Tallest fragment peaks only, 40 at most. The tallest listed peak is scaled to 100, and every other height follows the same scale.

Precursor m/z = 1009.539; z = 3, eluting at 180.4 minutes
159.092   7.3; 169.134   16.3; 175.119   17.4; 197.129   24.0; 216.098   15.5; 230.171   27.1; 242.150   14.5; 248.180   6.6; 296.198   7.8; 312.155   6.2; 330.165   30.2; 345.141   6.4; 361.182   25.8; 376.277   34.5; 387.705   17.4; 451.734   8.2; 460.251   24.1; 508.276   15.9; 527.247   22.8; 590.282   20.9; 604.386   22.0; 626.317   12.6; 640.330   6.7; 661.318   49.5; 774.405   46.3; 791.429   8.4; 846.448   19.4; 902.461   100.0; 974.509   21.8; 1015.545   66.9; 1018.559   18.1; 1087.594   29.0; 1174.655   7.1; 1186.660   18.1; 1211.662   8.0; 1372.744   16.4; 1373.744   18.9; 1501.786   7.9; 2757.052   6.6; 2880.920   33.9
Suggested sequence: [TMT6plex]-C[Carbamidomethyl]AEALQLPVVSQEWVIQC[Carbamidomethyl]LIVGER
P(correct): 99%
Mods: a TMT 6/10/11-plex tag on the N-terminus, carbamidomethylation on C1 and carbamidomethylation on C18
Calculated monoisotopic mass: 3025.5932 Da
Share of listed intensity explained: 72%
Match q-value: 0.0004
Protein: TP53-binding protein 1 (TP53BP1, Q12888)
Precursor neutral mass: 3025.595 Da
Interpreted peaks: 159.09 -> imm(W) | 169.13 -> int. PV-CO | 175.12 -> y1 | 197.13 -> int. PV | 216.10 -> int. SQ | 230.17 -> whole tag | 242.15 -> int. LQ | 296.20 -> int. PVV | 345.14 -> int. SQE | 361.18 -> y3 | 460.25 -> y4 | 590.28 -> b3 | 640.33 -> int. PVVSQE | 661.32 -> b4 | 774.41 -> b5 | 846.45 -> y7 | 902.46 -> b6 | 974.51 -> y8 | 1015.55 -> b7 | 1087.59 -> y9 | 1174.66 -> y20-H2O²⁺ | 1186.66 -> y10 | 1211.66 -> b9 | 1372.74 -> y11 | 1373.74 -> y11 isotope | 1501.79 -> y12

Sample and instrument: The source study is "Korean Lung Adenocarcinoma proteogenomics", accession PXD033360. Sampled organism(s): Homo sapiens. Experimental condition: material: lung tissue; clinical group: never-smoker lung adenocarcinoma without EGFR or ALK alteration; extract: tryptic peptides, high-pH reversed-phase fraction, global proteome; fraction: 8. Protease: trypsin. Fragmentation was carried out by HCD, with Q Exactive as the instrument.